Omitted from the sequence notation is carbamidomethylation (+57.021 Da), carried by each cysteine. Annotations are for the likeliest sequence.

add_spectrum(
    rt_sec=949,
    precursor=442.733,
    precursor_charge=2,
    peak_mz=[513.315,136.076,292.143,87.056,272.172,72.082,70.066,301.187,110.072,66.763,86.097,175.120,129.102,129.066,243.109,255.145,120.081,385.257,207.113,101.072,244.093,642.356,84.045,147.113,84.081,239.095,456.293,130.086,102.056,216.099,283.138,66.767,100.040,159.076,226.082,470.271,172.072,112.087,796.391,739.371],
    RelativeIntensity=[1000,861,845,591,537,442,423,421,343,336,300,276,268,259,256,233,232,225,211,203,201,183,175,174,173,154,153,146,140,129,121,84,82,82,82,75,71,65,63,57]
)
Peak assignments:
175.120	y1 +R
272.172	y2 +P
385.257	y3 +L
456.293	y4 +A
513.315	y5 +G
642.356	y6 +E
129.066	b2 +AG
243.109	b3 +N
255.145	y2-NH3
739.371	y7-NH3
796.391	y8-NH3
226.082	b3-NH3
101.072	a2
70.066	imm(P)
84.045	imm(E-H2O)
86.097	imm(L/I)
87.056	imm(N)
102.056	imm(E)
112.087	imm(R-NH3)
First choice: AGNEGALPR
Confidence: confident
Elemental formula: C36H61N13O13
Backbone bonds with an ion: 7 of 8
From protein: Uncharacterized protein (Pden_4744, A1BBB1)
Species: Paracoccus denitrificans
Residues the ladder does not order: A1-G2

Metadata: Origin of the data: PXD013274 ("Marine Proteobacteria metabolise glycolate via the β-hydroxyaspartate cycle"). Sample organism: Paracoccus denitrificans PD1222. The sample: strain: PD1222; material: cells; time: mid-exponential phase; extract: SDS lysate, tryptic peptides (SP3). The proteins were cleaved with trypsin. The mass spectrometer used for acquisition was Q Exactive.